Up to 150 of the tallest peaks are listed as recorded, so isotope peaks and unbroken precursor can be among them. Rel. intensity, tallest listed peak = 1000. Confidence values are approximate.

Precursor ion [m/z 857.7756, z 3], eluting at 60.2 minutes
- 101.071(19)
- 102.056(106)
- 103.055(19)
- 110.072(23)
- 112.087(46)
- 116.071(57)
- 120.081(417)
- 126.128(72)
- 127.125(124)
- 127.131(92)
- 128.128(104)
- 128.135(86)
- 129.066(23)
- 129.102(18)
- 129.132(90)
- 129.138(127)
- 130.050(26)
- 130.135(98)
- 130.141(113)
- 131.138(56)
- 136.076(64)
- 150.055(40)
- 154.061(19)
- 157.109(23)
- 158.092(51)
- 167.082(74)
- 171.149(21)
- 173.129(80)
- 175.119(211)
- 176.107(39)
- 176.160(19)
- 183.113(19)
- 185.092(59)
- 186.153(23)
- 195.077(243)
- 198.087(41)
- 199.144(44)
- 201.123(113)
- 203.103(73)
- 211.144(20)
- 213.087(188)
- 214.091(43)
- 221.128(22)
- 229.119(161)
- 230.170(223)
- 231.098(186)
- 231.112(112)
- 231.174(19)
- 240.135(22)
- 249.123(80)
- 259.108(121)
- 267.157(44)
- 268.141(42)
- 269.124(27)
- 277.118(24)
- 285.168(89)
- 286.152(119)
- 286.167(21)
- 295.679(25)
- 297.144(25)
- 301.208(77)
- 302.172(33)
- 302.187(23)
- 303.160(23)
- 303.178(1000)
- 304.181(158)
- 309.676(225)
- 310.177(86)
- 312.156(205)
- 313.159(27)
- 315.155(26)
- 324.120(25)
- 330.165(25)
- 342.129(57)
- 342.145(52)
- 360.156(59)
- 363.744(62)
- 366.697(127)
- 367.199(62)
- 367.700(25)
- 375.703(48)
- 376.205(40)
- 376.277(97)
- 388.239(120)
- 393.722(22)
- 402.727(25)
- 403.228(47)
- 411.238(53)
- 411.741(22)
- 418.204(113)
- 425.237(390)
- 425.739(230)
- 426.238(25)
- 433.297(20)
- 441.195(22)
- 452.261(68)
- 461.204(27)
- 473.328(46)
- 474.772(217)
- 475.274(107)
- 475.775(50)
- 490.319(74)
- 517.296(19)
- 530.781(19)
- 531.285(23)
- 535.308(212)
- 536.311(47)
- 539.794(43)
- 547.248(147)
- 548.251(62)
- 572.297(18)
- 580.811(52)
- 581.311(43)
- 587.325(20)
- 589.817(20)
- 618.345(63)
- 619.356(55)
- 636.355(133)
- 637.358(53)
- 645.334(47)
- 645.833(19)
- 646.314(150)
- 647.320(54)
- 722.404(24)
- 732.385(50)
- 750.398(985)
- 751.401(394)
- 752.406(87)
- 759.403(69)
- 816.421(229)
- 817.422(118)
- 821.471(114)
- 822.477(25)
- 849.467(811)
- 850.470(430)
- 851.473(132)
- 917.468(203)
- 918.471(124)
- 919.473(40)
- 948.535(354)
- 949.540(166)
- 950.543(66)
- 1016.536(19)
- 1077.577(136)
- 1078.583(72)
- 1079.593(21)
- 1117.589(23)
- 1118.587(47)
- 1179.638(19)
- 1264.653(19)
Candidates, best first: {"[TMT6plex]-ASFTNVVETEFTVTGLVEDQR": "99%"}
Mods: a TMT 6/10/11-plex tag on the N-terminus | Formula: C110[13C]4H180N27[15N]O39 | Calculated mass: 2570.3067 Da | Mass error: -0.7 ppm | Explained intensity: 74% | Cleavages seen: 19 of 20 | Protein's organism: Mus musculus | Measured neutral mass: 2570.305 Da
Annotated peaks:
y1 +R: 175.119
y2 +Q: 303.178
y3 +D: 418.204
y4 +E: 547.248
y5 +V: 646.314
y6 +L: 759.403
y7 +G: 816.421
y8 +T: 917.468
y9 +V: 1016.536
y10 +T: 1117.589
y11 +F: 1264.653
b1 +[TMT6plex]-A: 301.208
b2 +S: 388.239
b3 +F: 535.308
b4 +T: 636.355
b5 +N: 750.398
b6 +V: 849.467
b7 +V: 948.535
b8 +E: 1077.577
y1-H2O: 157.109
y1-NH3: 158.092
y2-H2O: 285.168
y2-NH3: 286.152
b3-H2O: 517.296
b4-H2O: 618.345
b5-H2O: 732.385
a5: 722.404
a6: 821.471
internal VV-CO: 171.149
internal TV-CO: 173.129
internal TV-H2O: 183.113
internal VV: 199.144
internal TV: 201.123
internal ET-CO: 203.103
internal ET-H2O: 213.087
internal FT-CO: 221.128
internal VE: 229.119
internal ET: 231.098
internal FT-H2O: 231.112
internal FT: 249.123
internal EF-H2O: 259.108
internal EF: 277.118
internal TVT: 302.172
internal VET-H2O: 312.156
internal VET: 330.165
immonium Q: 101.071
immonium E: 102.056
immonium R-NH3: 112.087
immonium F: 120.081
cleaved tag: 230.170
tag reporter: 126.128
tag reporter: 127.125
tag reporter: 127.131
tag reporter: 128.128
tag reporter: 128.135
tag reporter: 129.132
tag reporter: 129.138
tag reporter: 130.135
tag reporter: 130.141
tag reporter: 131.138
internal ET-H2O isotope: 214.091
cleaved tag isotope: 231.174
y2 isotope: 304.181
internal VET-H2O isotope: 313.159
b3 isotope: 536.311
y4 isotope: 548.251
b4 isotope: 637.358
y5 isotope: 647.320
b5 isotope: 751.401
b5 2nd isotope: 752.406
y7 isotope: 817.422
a6 isotope: 822.477
b6 isotope: 850.470
b6 2nd isotope: 851.473
y8 isotope: 918.471
y8 2nd isotope: 919.473
b7 isotope: 949.540
b7 2nd isotope: 950.543
b8 isotope: 1078.583
b8 2nd isotope: 1079.593

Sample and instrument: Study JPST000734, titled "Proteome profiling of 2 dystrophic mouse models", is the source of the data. Sample species: Mus musculus. Sample details: strain: C57BL/6 background; material: tibialis anterior muscle; health: mixed: healthy and Duchenne muscular dystrophy models; time: 80 weeks of age; multiplexed genotypes: wild type, mdx, mdx52 (3 mice each); fraction: IEF fraction 19. Proteins were subjected to digestion with trypsin. Data were collected with HCD fragmentation on Q Exactive.